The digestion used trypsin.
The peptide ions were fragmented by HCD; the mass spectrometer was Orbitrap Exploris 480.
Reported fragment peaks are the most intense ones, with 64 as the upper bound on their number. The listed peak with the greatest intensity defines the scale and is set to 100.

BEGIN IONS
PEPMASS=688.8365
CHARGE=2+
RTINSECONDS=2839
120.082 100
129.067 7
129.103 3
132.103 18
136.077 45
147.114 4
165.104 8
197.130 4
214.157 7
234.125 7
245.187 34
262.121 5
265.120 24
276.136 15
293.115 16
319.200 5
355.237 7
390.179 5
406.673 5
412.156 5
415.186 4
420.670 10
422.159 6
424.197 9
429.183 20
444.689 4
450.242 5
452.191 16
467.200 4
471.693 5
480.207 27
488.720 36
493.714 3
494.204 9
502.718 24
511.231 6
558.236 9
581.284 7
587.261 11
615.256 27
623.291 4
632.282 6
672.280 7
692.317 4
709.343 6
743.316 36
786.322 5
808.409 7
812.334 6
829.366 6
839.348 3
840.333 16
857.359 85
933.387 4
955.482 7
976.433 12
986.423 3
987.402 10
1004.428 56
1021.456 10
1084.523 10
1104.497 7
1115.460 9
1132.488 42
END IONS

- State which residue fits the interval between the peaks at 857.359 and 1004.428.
  Observed 147.069, residue mass 147.068, matched to phenylalanine (F).

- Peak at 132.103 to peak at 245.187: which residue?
  Gap 113.084: leucine or isoleucine (L/I), residue mass 113.084.

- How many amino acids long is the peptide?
  Peptide length = 12 residues.

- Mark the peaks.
  imm F = 120.082, b2 = 129.067, y1 = 132.103, imm Y = 136.077, int(NF-CO) = 234.125, y2 = 245.187, int(NF) = 262.121, int(FQ) = 276.136, y3-H2O = 355.237, int(QNF) = 390.179, b8-NH3++ = 420.670, a5 = 424.197, b8++ = 429.183, b5 = 452.191, b9-H2O++ = 493.714, b9-NH3++ = 494.204, b9++ = 502.718, b10-NH3++ = 558.236, a6 = 587.261, b6 = 615.256, b11++ = 623.291, b7 = 743.316, a8 = 829.366, b8-H2O = 839.348, b8-NH3 = 840.333, b8 = 857.359, a9 = 976.433, b9-H2O = 986.423, b9-NH3 = 987.402, b9 = 1004.428, a10 = 1104.497, b10-NH3 = 1115.460, b10 = 1132.488

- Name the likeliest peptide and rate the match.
  #1 AGGEHYQNFQLL, probability 99%